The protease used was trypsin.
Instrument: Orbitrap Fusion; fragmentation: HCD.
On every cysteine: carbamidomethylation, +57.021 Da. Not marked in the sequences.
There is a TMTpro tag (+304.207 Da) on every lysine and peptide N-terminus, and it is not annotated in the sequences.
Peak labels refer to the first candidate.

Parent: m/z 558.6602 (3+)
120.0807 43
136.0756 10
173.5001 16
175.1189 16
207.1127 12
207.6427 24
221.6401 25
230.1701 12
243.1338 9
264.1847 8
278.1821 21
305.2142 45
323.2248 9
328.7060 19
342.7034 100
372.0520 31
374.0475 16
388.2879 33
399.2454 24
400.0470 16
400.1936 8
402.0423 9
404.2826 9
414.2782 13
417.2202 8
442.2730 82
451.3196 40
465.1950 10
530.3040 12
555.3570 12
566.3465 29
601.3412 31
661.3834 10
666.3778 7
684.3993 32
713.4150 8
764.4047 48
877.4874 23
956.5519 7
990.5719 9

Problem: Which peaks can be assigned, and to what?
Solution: {"y1": 175.12, "y3": 417.22, "y4": 530.30, "y5": 601.34, "y6": 764.40, "y7": 877.49, "y8": 990.57, "b1": 442.27, "b1 2+": 221.64, "b2": 555.36, "b2 2+": 278.18, "b3": 684.40, "b3 2+": 342.70, "b4 2+": 399.25, "y3-NH3": 400.19, "a1": 414.28, "int(LE)": 243.13, "Y immonium": 136.08, "tag ion": 305.21}

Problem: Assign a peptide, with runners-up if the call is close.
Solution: HLEIIYAINQR, probability 0.99

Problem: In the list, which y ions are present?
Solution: y1, y3, y4, y5, y6, y7 and y8.

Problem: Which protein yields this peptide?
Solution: Glycogen phosphorylase, brain form (Pygb, P53534), residues 400 to 410.

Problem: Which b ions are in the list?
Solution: b1, b2, b3 and b4.

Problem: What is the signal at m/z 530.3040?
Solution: Peak at m/z 530.3040, assigned y4: the last 4 residues (INQR), charge 1+.